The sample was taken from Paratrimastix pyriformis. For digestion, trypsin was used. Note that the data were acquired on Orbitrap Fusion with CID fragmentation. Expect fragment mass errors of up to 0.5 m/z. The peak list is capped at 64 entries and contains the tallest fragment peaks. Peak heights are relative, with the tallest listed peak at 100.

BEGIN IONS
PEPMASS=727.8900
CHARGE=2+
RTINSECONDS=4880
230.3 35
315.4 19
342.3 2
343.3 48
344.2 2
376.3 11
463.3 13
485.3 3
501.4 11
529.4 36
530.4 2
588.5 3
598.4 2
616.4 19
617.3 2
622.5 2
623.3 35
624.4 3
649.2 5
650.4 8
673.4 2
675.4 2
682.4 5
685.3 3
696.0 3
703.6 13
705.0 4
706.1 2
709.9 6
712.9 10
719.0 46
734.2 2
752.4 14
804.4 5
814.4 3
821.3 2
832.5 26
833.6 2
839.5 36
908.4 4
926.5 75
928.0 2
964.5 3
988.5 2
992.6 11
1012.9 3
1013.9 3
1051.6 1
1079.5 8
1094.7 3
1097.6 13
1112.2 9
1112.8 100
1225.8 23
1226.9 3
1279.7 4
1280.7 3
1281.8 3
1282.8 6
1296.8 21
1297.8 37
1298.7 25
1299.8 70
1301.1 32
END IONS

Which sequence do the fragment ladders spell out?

The precursor at m/z 727.8900 with charge 2+ has a neutral mass of 1453.765 Da.

y series, reading in from the C-terminus, initial value water plus a proton (19.018):
y1 376.3: +357.3 = K(+229.16)
y2 463.3: +87.0 = S
y3 623.3: +160.0 = C(+57.02)
y4 752.4: +129.1 = E
y5 839.5: +87.1 = S
y6 926.5: +87.0 = S
y7 1112.8: +186.3 = W
Step from the final y ion to the whole peptide (MH+): 342.0 = L/I with the terminal +229.16

b ions: N-terminus first, starting mass one proton (1.007):
b1 343.3: +342.3 = L/I with the terminal +229.16
b2 529.4: +186.1 = W
b3 616.4: +87.0 = S
b4 703.6: +87.2 = S
b5 832.5: +128.9 = E
b6 992.6: +160.1 = C(+57.02)
b7 1079.5: +86.9 = S
Difference between MH+ less water and the last b ion: 357.3 = K(+229.16)

It matches [TMT6plex]-LWSSEC[Carbamidomethyl]SK[TMT6plex], which is 1453.764 Da by calculation. Note that the steps do not separate L from I.

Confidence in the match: 99%
Fragment matches: {"376.3": "y1", "463.3": "y2", "623.3": "y3", "752.4": "y4", "839.5": "y5", "926.5": "y6", "1112.8": "y7", "343.3": "b1", "529.4": "b2", "616.4": "b3", "703.6": "b4", "832.5": "b5", "992.6": "b6", "1079.5": "b7", "908.4": "y6-H2O", "1094.7": "y7-H2O", "598.4": "b3-H2O", "814.4": "b5-H2O", "315.4": "a1", "501.4": "a2", "588.5": "a3", "675.4": "a4", "964.5": "a6", "719.0": "parent-H2O++", "530.4": "b2 iso1", "617.3": "b3 iso1", "624.4": "y3 iso1", "833.6": "b5 iso1"}